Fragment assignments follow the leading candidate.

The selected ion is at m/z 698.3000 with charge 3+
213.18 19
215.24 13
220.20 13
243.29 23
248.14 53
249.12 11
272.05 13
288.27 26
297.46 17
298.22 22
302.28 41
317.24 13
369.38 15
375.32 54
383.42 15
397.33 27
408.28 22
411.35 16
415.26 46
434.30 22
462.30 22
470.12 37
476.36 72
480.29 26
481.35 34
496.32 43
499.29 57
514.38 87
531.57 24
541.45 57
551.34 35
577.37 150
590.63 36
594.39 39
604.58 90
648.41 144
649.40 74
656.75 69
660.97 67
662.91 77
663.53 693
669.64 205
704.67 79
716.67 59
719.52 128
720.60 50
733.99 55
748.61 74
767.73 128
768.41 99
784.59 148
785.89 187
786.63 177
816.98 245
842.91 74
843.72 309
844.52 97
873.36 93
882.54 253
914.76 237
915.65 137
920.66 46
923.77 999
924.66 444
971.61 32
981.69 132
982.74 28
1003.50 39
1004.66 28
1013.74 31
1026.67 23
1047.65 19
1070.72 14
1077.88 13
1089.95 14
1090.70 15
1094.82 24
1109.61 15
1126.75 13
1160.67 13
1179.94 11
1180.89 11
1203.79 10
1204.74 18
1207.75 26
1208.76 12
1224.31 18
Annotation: 248.14 b2+ | 408.28 b3+ | 604.58 y9++ | 660.97 y10++ | 663.53 y15-H2O+++ | 669.64 y15+++ | 719.52 b12++ | 785.89 y12++ | 843.72 y13++ | 914.76 y14-H2O++ or y14-NH3++ | 923.77 y14++ | 971.61 y7+ | 1003.50 y15++ | 1207.75 y9+ | 1208.76 y9+ iso1
Interpretation: SC(cam)C(cam)DYSLHVDISE(cam)WHK, 35%; alternatively SC(cam)C(cam)DYSLH(cam)VDISEWHK, 15%; alternatively SC(cam)C(cam)DYSLHVD(cam)ISEWHK, 10%; alternatively SC(cam)C(cam)DYSLHVDISEWH(cam)K, 10%

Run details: This one is from Homo sapiens. Experimental condition: strain: MDA-MB-231; material: cells; extract: avidin pulldown of biotinylated proteins. Protein digestion was performed with trypsin. Instrument | LTQ Orbitrap Velos. Fragment masses are of low resolution, good to about 0.5 m/z.